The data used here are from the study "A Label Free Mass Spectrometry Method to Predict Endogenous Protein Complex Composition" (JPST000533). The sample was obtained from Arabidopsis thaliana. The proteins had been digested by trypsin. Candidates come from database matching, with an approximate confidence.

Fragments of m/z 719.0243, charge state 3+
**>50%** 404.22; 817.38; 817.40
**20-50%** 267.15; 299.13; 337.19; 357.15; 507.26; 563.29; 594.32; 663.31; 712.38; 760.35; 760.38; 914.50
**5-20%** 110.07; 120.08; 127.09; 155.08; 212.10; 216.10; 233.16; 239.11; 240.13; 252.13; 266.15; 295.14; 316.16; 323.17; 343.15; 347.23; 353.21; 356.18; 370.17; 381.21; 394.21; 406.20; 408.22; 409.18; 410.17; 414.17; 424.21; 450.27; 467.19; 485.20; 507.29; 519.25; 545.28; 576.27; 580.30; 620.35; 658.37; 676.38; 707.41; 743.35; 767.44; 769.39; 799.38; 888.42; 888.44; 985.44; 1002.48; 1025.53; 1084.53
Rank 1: VTGPPAALFDPSNAGPSGDAGTR
Assignment confidence: high
PTMs: none
Mass error: +7.8 ppm
Intensity explained: 39%
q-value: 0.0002
Precursor neutral mass: 2154.051 Da
Order not shown by the fragments: V1-A7, F9-N13, A20-R23
What each peak is: 252.13 internal GPP; 266.15 internal PPA; 316.16 y3-NH3; 323.17 internal GPPA; 337.19 b4-H2O; 370.17 internal PSNA; 404.22 y4; 450.27 internal PPAAL; 485.20 internal PSGDAG; 519.25 y5; 576.27 y6; 594.32 b7; 663.31 y7; 707.41 b8; 760.35 y8; 799.38 y9-H2O; 817.38 y9; 888.42 y10; 985.44 y11-NH3